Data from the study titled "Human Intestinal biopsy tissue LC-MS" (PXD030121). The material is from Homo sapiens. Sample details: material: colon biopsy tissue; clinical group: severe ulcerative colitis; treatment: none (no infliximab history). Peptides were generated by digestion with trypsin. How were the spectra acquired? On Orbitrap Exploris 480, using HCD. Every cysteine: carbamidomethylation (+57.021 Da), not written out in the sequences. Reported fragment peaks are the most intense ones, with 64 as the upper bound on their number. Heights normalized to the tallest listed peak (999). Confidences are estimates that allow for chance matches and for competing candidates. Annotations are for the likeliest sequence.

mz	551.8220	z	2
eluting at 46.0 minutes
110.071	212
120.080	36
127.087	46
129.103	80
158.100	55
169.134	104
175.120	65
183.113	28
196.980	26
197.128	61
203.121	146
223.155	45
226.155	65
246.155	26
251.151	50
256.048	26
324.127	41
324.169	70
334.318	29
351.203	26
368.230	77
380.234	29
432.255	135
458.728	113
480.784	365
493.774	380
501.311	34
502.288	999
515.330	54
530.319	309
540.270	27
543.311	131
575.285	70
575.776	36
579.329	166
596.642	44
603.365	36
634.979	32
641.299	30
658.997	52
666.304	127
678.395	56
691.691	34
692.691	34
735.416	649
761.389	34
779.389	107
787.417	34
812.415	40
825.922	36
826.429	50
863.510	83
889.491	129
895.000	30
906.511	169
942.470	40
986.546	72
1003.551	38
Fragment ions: immonium F 120.080, a(2) 169.134, y(1) 175.120, b(2) 197.128, b(3)-NH3 351.203, b(3) 368.230, y(4) 432.255, y(9)-NH3^2+ 493.774, y(9)^2+ 502.288, precursor-NH3^2+ 543.311, y(5) 579.329, y(6) 678.395, y(7) 735.416, y(8)-NH3 889.491, y(8) 906.511, y(9)-NH3 986.546
Candidate peptides: {"VPK[Carbamyl]GVFSGLR": "90%"}
Calculated mass: 1101.6295 Da
Mass error: -0.0 ppm
Share of listed intensity explained: 53%
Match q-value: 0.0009
From protein: Biglycan (BGN, P21810)
Location: 174-183
Neutral mass: 1101.629 Da
Residues the ladder does not order: S7-L9